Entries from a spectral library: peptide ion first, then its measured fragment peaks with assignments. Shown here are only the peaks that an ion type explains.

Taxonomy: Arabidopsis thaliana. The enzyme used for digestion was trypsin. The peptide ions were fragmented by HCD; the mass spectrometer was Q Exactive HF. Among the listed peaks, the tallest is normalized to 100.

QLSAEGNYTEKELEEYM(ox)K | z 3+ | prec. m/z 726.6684
101.071 12 a1
102.055 11 imm E
129.103 92 y1-H2O
130.086 13 y1-NH3
131.081 12 internal SA-CO
136.076 45 imm Y
141.065 12 internal SA-H2O
147.112 17 y1
159.077 18 internal SA
201.123 17 internal LS
214.155 100 a2
224.139 38 b2-H2O
225.124 17 b2-NH3
230.149 9 y2-CH4SO
242.149 34 b2
294.147 36 y2
312.156 51 b3-NH3
383.193 13 b4-NH3
457.210 18 y3
522.255 10 y4-CH4SO
586.253 9 y4
720.666 71 parent-H2O+++
764.385 13 y6-CH4SO
825.372 51 y13++
825.874 56 y13++ 13C
857.886 11 y14-CH4SO++
889.898 58 y14++
893.429 16 y7-CH4SO
925.396 19 y15++
957.428 13 y7
968.926 36 y16++
Confidence: high